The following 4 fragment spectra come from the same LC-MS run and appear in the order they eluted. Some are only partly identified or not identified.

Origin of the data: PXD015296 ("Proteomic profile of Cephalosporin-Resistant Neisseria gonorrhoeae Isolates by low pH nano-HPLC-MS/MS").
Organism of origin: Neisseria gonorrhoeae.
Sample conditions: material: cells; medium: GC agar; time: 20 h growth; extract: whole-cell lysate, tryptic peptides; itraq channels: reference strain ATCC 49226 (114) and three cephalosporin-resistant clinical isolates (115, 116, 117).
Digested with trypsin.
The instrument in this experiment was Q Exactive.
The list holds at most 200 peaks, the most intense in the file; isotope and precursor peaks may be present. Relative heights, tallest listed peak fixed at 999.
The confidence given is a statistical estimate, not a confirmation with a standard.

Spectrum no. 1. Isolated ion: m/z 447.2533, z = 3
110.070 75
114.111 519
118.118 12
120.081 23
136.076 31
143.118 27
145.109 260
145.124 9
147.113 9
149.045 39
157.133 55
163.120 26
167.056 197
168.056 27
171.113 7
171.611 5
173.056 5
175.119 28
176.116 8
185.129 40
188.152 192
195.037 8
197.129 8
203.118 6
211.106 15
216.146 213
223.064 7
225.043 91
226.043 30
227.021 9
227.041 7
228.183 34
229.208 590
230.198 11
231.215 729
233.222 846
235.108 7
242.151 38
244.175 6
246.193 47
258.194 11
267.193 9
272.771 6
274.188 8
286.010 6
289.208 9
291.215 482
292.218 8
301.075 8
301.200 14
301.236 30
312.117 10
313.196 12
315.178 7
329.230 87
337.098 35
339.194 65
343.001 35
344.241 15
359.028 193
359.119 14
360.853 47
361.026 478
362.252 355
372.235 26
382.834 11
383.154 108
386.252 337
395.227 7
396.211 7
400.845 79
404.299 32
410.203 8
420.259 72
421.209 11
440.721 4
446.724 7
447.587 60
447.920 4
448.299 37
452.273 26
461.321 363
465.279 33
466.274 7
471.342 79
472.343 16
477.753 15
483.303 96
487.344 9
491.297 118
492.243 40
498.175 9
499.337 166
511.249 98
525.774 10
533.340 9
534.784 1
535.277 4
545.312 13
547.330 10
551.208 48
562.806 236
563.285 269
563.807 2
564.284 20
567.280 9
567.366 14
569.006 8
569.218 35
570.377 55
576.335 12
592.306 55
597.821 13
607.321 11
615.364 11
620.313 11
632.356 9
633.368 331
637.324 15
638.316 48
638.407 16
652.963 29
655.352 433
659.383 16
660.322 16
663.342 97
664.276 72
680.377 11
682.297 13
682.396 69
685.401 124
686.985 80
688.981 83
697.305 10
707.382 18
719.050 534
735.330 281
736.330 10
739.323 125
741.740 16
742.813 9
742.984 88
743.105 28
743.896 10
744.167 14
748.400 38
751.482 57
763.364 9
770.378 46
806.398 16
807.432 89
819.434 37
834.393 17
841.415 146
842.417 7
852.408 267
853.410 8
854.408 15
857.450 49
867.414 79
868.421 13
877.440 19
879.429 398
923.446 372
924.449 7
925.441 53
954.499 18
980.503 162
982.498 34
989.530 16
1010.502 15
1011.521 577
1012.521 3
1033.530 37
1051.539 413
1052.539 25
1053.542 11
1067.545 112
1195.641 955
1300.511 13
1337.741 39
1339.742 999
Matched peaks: 114.111 tag reporter, 145.109 intact tag, 188.152 a1, 216.146 b1, 242.151 internal GIA, 274.188 y1-NH3, 291.215 y1, 292.218 y1 M+1, 301.236 a2, 329.230 b2, 344.241 y2-H2O, 362.252 y2, 386.252 b3, 421.209 y7^2, 461.321 y3, 471.342 a4, 472.343 a4 M+1, 477.753 y8^2, 499.337 b4, 562.806 y10^2, 570.377 b5, 655.352 y5, 685.401 b6, 770.378 y6, 841.415 y7, 842.417 y7 M+1, 879.429 b8, 954.499 y8, 1011.521 y9, 1012.521 y9 M+1, 1339.742 precursor
Peptide call: (+144.10)-ALGIADGDVAK(+144.10) plus a sodium ion in place of a proton (+21.982 Da), site not determined
Confidence: 0.90
Source protein: Trigger factor (tig, Q5F915)

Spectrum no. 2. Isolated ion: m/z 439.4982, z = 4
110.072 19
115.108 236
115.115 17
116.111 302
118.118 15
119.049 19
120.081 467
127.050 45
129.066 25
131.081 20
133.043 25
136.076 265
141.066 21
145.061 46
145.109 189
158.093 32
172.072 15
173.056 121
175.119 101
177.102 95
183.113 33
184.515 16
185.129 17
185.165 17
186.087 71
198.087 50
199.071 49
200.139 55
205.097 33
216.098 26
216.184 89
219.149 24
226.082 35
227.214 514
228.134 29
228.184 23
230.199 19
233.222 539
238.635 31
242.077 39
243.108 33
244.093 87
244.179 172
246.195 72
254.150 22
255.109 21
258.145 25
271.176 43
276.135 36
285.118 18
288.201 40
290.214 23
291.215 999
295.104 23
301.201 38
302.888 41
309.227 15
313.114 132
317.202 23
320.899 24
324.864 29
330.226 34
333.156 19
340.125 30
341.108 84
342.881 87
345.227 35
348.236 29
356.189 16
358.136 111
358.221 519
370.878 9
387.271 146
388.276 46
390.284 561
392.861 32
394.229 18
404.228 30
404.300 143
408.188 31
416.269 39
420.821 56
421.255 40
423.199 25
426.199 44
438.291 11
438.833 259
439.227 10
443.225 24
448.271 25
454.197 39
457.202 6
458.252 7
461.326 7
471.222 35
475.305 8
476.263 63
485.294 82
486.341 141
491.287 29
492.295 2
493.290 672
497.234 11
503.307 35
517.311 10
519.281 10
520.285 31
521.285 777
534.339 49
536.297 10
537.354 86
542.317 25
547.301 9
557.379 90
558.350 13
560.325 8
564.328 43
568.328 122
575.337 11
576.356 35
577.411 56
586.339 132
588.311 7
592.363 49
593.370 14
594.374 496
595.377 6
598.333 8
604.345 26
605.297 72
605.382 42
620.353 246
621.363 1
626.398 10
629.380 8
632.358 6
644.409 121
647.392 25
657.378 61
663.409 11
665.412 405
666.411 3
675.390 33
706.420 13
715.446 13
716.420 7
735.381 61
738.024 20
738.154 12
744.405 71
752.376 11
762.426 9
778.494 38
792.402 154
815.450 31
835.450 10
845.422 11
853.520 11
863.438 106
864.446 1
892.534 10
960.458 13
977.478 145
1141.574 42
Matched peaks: 115.108 tag reporter, 115.115 tag reporter, 116.111 tag reporter, 120.081 imm. F, 129.066 internal GA, 136.076 imm. Y, 145.061 internal N(+0.98)G-CO, 145.109 intact tag, 158.093 internal AN-CO, 173.056 internal N(+0.98)G, 177.102 internal GF-CO, 185.129 internal IA, 186.087 internal AN, 200.139 internal NI-CO, 205.097 internal GF, 216.184 a1, 228.134 internal NI, 243.108 internal GAN, 244.093 internal N(+0.98)GA, 244.179 b1, 276.135 internal AGF, 291.215 y1, 330.226 a2, 358.136 internal N(+0.98)GAN, 358.221 b2, 390.284 y2, 493.290 a3, 521.285 b3, 537.354 y3, 592.363 a4, 593.370 a4 M+1, 594.374 y4, 595.377 y4 M+1, 620.353 b4, 665.412 y5, 666.411 y5 M+1, 735.381 b5, 778.494 y6, 792.402 b6, 835.450 a7, 845.422 b7-H2O, 863.438 b7, 864.446 b7 M+1, 892.534 y7, 960.458 b8-NH3, 977.478 b8
Peptide call: (+144.10)-VNYVN(+0.98)GANIAGFVK(+144.10)
Confidence: 0.99
PTMs: an iTRAQ 4-plex tag on the N-terminus, deamidation on N5 and an iTRAQ 4-plex tag on K14 | Error: +1.7 ppm | Backbone bonds with an ion: 13 of 13

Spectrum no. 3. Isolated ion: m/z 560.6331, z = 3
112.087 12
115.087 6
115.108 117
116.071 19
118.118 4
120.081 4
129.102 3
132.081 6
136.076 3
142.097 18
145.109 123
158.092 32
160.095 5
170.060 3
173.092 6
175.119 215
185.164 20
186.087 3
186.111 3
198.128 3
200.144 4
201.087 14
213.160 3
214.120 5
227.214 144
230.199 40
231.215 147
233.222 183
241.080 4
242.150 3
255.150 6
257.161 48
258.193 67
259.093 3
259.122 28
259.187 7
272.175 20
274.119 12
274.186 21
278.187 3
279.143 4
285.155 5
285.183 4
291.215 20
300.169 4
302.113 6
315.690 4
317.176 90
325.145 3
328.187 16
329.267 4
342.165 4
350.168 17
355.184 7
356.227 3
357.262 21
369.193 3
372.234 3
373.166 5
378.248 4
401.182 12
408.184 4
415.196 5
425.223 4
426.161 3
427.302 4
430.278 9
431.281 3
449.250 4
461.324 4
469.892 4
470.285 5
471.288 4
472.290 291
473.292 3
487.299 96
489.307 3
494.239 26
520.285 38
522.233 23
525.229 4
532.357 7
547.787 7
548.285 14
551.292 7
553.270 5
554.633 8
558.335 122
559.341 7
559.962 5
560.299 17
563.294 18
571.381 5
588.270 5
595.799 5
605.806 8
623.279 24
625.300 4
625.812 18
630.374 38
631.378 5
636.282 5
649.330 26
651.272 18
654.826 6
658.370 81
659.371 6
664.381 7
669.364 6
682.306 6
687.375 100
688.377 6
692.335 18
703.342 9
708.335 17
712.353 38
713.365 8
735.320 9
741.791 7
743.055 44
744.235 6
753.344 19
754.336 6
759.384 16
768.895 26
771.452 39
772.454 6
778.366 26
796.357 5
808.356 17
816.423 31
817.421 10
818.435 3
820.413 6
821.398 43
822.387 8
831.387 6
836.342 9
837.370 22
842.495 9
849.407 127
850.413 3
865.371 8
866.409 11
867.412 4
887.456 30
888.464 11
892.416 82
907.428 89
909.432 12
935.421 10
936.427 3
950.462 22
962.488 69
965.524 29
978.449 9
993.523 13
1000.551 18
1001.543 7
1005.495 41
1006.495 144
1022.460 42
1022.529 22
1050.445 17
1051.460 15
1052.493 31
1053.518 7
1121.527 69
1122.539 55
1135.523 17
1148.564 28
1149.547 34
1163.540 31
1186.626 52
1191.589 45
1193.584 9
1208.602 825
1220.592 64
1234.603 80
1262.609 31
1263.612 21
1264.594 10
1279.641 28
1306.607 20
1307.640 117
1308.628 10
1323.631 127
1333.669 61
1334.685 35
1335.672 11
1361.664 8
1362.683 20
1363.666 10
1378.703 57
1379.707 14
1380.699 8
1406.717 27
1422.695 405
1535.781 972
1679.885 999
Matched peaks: 112.087 imm. R-NH3, 115.108 tag reporter, 145.109 intact tag, 158.092 y1-NH3, 175.119 y1, 186.087 internal AGG, 214.120 internal GGV, 230.199 a1, 257.161 y2-NH3, 258.193 b1, 274.186 y2, 285.155 internal AGGV, 329.267 a2, 356.227 y3-NH3, 357.262 b2, 401.182 internal VDW, 415.196 internal DWL, 430.278 y4, 431.281 y4 M+1, 472.290 b3, 473.292 b3 M+1, 487.299 y5, 522.233 internal WLAE(+21.98), 554.633 precursor-H2O^3, 558.335 y6, 559.341 y6 M+1, 595.799 y11-H2O^2, 630.374 a4, 631.378 a4 M+1, 658.370 b4, 659.371 b4 M+1, 669.364 y7-H2O, 687.375 y7, 688.377 y7 M+1, 703.342 y13-NH3^2, 771.452 b5, 772.454 b5 M+1, 842.495 b6, 892.416 y9-NH3, 909.432 y9, 965.524 a7, 993.523 b7, 1005.495 y10-NH3, 1022.529 y10, 1191.589 y11-NH3, 1193.584 b9, 1208.602 y11, 1279.641 a11, 1306.607 y12-NH3, 1307.640 b11, 1323.631 y12, 1378.703 a12, 1379.707 a12 M+1, 1380.699 a12 M+2, 1406.717 b12, 1422.695 y13, 1679.885 precursor
Peptide call: (+144.10)-IVDWLAEEAGGVVR and a sodium ion in place of a proton (+21.982 Da), position not fixed by the fragments
Confidence: 0.90
Source protein: Adenylosuccinate synthetase (purA, Q5F9J5)

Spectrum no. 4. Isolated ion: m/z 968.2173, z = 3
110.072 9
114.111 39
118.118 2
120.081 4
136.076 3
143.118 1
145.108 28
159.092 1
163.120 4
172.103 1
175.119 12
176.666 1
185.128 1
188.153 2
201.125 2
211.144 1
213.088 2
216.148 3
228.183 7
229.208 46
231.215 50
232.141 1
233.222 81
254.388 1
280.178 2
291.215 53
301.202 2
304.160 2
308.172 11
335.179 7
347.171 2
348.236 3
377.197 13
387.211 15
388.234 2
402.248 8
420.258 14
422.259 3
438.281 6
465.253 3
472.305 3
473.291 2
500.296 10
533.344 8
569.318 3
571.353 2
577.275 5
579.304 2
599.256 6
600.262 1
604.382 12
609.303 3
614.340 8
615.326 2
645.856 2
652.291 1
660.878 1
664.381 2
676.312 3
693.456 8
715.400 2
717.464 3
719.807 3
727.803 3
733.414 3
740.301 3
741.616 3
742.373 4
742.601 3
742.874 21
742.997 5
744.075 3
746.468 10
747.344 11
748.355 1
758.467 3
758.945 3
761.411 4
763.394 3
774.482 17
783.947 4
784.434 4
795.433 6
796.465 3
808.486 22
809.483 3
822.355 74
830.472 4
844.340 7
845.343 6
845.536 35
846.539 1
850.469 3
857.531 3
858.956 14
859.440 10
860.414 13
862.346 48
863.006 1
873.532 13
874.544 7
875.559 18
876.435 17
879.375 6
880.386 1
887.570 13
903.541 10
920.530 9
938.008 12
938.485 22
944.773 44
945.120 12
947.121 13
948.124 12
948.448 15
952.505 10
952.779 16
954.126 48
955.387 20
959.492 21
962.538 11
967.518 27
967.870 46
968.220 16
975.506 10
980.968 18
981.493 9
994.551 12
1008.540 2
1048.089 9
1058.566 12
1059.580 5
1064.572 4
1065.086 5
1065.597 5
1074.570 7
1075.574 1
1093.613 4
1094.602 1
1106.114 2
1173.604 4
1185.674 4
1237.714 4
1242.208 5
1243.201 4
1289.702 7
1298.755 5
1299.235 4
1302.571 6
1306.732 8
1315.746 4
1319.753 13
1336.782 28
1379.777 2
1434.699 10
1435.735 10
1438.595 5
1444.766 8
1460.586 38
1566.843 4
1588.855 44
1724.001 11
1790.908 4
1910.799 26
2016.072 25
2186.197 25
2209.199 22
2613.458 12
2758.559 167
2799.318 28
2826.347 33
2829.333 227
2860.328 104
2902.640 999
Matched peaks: 114.111 tag reporter, 136.076 imm. Y, 145.108 intact tag, 159.092 imm. W, 280.178 a1, 291.215 y1, 308.172 b1, 402.248 y2-H2O, 420.258 y2, 533.344 y3, 604.382 y4, 693.456 b3, 715.400 y11^2, 717.464 y5, 774.482 y6, 808.486 b4, 809.483 b4 M+1, 858.956 b10^2, 887.570 y7, 959.492 b5, 962.538 precursor-NH3^3, 968.220 precursor^3, 1008.540 b12^2, 1048.089 y15^2, 1093.613 b14^2, 1185.674 b16^2, 1242.208 b17^2, 1306.732 b18^2, 1588.855 b9, 2016.072 b12, 2186.197 b14, 2902.640 precursor
Peptide call: (+144.10)-YLK(+144.10)DELEK(+144.10)DQWLLGLALEK(+144.10) with a sodium ion in place of a proton (+21.982 Da); the site is not settled
Confidence: 0.40